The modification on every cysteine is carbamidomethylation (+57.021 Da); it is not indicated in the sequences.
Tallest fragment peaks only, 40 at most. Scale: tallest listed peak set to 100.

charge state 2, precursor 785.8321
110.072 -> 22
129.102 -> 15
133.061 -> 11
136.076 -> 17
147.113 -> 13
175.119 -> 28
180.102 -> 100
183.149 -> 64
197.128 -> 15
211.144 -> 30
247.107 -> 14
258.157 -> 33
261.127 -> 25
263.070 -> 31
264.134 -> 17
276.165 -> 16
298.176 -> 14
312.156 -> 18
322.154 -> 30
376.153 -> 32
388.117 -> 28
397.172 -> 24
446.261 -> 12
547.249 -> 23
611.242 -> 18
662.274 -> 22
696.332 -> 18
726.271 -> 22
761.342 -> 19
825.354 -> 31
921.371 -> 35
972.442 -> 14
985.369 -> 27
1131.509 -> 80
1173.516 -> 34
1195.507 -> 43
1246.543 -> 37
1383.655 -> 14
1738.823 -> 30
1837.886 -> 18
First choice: IM(ox)DPLCVDSSDM(ox)R
Confidence in the match: almost certain, 99%
Formula: C61H103N17O25S3; Error: +1.5 ppm; Intensity explained: 46%; Bonds covered: 7 of 12; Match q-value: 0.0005
Peaks accounted for: 175.119 (y1), 197.128 (b2-CH4SO), 258.157 (y2-CH4SO), 261.127 (b2), 312.156 (b3-CH4SO), 322.154 (y2), 376.153 (b3), 547.249 (y5-CH4SO), 611.242 (y5), 662.274 (y6-CH4SO), 726.271 (y6), 761.342 (y7-CH4SO), 921.371 (y8-CH4SO), 985.369 (y8), 1131.509 (y10-CH4SO), 1195.507 (y10), 1246.543 (y11-CH4SO)

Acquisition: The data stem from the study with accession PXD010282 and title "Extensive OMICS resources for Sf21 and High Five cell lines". Species listed for the study: Spodoptera frugiperda and Trichoplusia ni. Experimental condition: strain: Sf21; material: cells; extract: tryptic peptides, high pH reversed-phase prefractionated; method: MaxQuant Andromeda peak list, HCD FTMS. The protease here was trypsin. The software merged each recognised isotope cluster into one peak at charge 1.